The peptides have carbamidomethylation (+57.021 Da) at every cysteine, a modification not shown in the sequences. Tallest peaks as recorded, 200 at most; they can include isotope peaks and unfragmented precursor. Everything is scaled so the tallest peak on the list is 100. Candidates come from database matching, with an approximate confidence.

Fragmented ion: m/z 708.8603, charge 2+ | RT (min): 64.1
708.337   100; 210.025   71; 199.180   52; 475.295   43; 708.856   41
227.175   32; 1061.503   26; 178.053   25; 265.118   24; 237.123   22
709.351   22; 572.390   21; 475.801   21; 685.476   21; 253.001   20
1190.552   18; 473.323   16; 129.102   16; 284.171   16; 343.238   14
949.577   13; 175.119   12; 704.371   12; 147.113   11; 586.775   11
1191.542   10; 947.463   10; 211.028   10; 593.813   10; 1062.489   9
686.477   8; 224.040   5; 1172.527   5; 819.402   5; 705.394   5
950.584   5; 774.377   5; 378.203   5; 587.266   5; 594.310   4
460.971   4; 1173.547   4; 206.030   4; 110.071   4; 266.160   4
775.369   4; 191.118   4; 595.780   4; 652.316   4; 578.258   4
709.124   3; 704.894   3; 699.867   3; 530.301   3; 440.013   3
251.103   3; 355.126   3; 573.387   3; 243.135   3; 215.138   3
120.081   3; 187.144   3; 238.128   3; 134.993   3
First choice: LLENGAN[Deamidated]SSFVHK
Match confidence: 98%
Other contenders: nothing close
Error: +1.1 ppm; Share of listed intensity explained: 35%; Bond coverage: 9 of 12; Source protein: Bifunctional protein PutA (putA, Q9I5F6); Taxon: Pseudomonas aeruginosa; Order not fixed by the main ion series: G5-A6, F10-V11
Fragment annotation: 147.113 (y1) | 284.171 (y2) | 530.301 (y4) | 704.371 (y6) | 819.402 (y7) | 947.463 (y9) | 1061.503 (y10) | 1190.552 (y11) | 595.780 (y11^2) | 652.316 (y12^2) | 227.175 (b2) | 129.102 (y1-H2O) | 266.160 (y2-H2O) | 1172.527 (y11-H2O) | 586.775 (y11-H2O^2) | 587.266 (y11-NH3^2) | 199.180 (a2) | 708.856 (prec^2) | 110.071 (imm H) | 120.081 (imm F) | 709.351 (prec^2+i)

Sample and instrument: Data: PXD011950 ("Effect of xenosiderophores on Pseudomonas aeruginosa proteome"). This sample is of Pseudomonas aeruginosa PAO1 origin. Recorded for this sample: strain: PAO1; material: cell lysate; medium: iron-starvation medium. The proteins underwent trypsin digestion. Data were collected on Q Exactive.